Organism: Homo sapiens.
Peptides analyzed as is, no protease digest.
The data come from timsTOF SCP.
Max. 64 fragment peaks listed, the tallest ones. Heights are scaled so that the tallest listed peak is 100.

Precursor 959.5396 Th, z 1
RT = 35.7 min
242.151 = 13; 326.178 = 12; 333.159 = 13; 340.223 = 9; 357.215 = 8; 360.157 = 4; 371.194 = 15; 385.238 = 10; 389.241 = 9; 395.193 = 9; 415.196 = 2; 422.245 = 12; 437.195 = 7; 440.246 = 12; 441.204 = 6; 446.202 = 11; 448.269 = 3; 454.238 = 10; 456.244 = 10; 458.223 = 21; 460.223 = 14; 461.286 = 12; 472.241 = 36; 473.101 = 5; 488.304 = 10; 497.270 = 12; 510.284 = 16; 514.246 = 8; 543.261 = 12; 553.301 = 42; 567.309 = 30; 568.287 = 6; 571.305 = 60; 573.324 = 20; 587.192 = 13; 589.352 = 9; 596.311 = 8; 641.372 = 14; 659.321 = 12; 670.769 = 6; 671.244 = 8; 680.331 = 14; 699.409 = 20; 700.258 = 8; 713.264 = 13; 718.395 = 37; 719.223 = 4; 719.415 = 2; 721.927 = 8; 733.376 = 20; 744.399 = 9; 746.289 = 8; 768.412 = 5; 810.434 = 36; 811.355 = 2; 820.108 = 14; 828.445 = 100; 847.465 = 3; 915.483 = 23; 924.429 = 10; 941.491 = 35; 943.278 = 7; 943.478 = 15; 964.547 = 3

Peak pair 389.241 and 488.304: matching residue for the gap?
The spacing of 99.063 matches valine (V), whose residue mass is 99.068.

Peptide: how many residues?
Residue count: 8.

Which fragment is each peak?
389.241: y3
488.304: y4
589.352: y5
718.395: y6
242.151: b2
371.194: b3
472.241: b4
571.305: b5
699.409: b6
828.445: b7
454.238: b4-H2O
553.301: b5-H2O
810.434: b7-H2O
357.215: int VKE
458.223: int QETV

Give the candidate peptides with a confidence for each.
LQETVKEL (confidence 0.99)

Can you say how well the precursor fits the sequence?
Using the theoretical m/z of 959.5408, one obtains an error of -1.2 ppm.

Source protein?
Hexokinase HKDC1 (HKDC1, Q2TB90), residues 874 to 881.